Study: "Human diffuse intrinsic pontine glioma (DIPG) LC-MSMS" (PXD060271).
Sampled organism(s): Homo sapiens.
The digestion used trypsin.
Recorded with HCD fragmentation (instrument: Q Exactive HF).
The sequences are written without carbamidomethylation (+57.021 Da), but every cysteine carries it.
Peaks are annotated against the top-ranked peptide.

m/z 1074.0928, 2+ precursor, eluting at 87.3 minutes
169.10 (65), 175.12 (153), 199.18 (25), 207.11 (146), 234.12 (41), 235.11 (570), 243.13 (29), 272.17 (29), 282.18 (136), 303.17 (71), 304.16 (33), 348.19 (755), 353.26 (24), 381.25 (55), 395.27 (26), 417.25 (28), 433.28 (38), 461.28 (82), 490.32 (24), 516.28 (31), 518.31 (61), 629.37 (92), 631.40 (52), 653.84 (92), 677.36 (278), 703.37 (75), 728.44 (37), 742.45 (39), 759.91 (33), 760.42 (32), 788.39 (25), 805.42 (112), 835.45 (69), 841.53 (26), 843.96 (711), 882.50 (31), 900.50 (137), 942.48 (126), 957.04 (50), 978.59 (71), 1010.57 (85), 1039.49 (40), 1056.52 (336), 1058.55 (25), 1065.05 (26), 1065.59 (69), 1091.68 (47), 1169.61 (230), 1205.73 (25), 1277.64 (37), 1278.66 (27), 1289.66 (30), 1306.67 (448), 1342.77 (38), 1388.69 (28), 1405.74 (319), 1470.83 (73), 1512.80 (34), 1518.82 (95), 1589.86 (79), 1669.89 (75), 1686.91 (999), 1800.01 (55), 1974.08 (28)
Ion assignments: 1686.91: y14; 348.19: b3; 843.96: y14^2; 235.11: b2; 1306.67: y10; 1056.52: y8; 1405.74: y11; 677.36: y5; 1169.61: y9; 175.12: y1; 207.11: a2; 900.50: y15^2; 282.18: internal LPA; 942.48: y7; 805.42: y6; 1518.82: y12; 629.37: b6; 653.84: y10^2; 461.28: b4; 1589.86: y13; 703.37: y11^2; 1669.89: y14-NH3; 1470.83: b13; 978.59: b9; 1065.59: parent-NH3^2; 835.45: y14-NH3^2; 169.10: internal PA; 518.31: internal PAIVH; 1800.01: y15; 381.25: internal PAIV; 631.40: internal PAIVHI; 957.04: y16^2; 1091.68: b10; 1039.49: y8-NH3; 742.45: b7; 433.28: a4; 1342.77: b12; 759.91: y12^2; 304.16: y2; 1289.66: y10-NH3; 243.13: internal LE; 417.25: y3; 1388.69: y11-NH3; 841.53: b8; 395.27: internal LLPA; 788.39: y6-NH3
Plausible peptides:
- AYLLPAIVHINHQPYLER, probability 0.99
Theoretical neutral mass: 2146.1687 Da; Error: +1.1 ppm; Backbone bonds with an ion: 15 of 17; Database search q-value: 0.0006; Source protein: Probable ATP-dependent RNA helicase DDX17 (DDX17, Q92841); Organism: Homo sapiens; Measured neutral mass: 2146.171 Da